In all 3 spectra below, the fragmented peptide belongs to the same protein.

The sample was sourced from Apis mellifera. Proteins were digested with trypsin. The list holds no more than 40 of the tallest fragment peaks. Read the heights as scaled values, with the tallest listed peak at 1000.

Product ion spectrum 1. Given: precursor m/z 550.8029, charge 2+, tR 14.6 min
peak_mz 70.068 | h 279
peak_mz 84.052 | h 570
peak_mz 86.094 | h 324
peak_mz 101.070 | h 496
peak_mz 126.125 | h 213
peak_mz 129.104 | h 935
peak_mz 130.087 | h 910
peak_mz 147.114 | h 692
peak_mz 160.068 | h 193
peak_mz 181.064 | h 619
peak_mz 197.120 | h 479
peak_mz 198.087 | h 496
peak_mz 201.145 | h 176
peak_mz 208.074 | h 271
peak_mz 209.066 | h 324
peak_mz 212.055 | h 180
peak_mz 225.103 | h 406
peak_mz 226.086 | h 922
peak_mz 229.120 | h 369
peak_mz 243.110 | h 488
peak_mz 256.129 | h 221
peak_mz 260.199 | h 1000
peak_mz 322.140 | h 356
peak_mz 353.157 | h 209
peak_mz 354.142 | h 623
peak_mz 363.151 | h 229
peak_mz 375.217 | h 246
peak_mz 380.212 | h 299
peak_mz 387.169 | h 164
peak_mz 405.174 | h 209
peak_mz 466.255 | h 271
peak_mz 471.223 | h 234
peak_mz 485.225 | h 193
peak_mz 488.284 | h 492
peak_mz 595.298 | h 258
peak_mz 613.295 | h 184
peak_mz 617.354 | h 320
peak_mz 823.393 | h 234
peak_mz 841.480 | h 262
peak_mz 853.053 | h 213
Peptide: QNQLEIDIK
Assignment confidence: 0.99
Assignments:
immonium L/I	86.094
a1	101.070
y1-18	129.104
y1-17	130.087
y1	147.114
b2-18	225.103
b2-17	226.086
internal ID	229.120
b2	243.110
y2	260.199
b3-18	353.157
b3-17	354.142
b5	613.295
y5	617.354
b7-18	823.393
y7-17	841.480

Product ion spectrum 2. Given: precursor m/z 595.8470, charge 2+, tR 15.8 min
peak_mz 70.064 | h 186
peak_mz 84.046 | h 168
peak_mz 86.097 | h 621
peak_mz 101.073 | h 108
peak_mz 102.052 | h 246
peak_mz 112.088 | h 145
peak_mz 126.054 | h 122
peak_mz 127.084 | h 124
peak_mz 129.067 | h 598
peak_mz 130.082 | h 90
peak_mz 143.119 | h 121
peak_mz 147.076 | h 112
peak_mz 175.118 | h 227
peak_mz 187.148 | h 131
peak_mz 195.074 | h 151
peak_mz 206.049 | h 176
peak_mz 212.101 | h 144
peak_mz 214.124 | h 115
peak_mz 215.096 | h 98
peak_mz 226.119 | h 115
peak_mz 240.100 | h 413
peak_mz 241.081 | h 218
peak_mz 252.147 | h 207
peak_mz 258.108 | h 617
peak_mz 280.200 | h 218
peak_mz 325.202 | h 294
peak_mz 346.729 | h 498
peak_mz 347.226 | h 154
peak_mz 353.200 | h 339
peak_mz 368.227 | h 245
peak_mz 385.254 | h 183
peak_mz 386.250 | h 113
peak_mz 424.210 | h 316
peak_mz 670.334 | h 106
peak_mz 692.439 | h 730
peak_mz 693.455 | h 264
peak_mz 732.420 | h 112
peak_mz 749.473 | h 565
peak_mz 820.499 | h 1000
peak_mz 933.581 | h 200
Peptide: EQIAGPPIPIR
Assignment confidence: 0.99
Assignments:
immonium P	70.064
immonium E-18	84.046
immonium L/I	86.097
immonium Q	101.073
a1	102.052
immonium R-17	112.088
internal AG	129.067
y1	175.118
internal AGP	226.119
b2-18	240.100
b2-17	241.081
b2	258.108
y6(2+)	346.729
y6(2+) iso1	347.226
y3-17	368.227
y3	385.254
b4-18	424.210
y6	692.439
y7-17	732.420
y7	749.473
y8	820.499
y9	933.581

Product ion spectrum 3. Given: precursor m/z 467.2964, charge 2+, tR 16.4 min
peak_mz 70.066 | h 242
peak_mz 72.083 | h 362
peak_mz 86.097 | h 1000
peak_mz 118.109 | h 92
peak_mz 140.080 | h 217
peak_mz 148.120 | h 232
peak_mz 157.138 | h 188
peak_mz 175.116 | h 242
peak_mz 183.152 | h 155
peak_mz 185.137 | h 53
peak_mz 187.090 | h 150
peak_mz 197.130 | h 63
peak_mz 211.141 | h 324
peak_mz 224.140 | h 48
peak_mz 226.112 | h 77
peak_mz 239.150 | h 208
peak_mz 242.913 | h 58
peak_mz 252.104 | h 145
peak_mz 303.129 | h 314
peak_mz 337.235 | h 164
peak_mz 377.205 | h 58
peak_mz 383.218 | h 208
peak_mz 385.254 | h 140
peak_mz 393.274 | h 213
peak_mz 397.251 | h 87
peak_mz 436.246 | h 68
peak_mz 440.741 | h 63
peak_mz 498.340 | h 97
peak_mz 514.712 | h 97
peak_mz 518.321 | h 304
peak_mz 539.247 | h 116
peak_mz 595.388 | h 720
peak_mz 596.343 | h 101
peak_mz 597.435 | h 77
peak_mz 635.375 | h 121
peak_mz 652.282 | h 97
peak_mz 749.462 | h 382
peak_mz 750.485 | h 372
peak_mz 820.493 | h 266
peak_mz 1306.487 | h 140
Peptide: IAGPPIPIR
Assignment confidence: 0.99
Assignments:
immonium P	70.066
immonium L/I	86.097
a2	157.138
y1	175.116
internal PI-28	183.152
internal PI	211.141
b3-18	224.140
internal AGP	226.112
y3	385.254
b5	436.246
y4	498.340
y5	595.388
y7	749.462
y8	820.493

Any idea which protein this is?
Tektin (411725, A0A7M7R7A9).

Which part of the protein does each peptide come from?
EQIAGPPIPIR (31-41), IAGPPIPIR (33-41), QNQLEIDIK (274-282).

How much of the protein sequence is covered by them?
Of the 511 residues in the protein, the peptides cover 20, or 4%.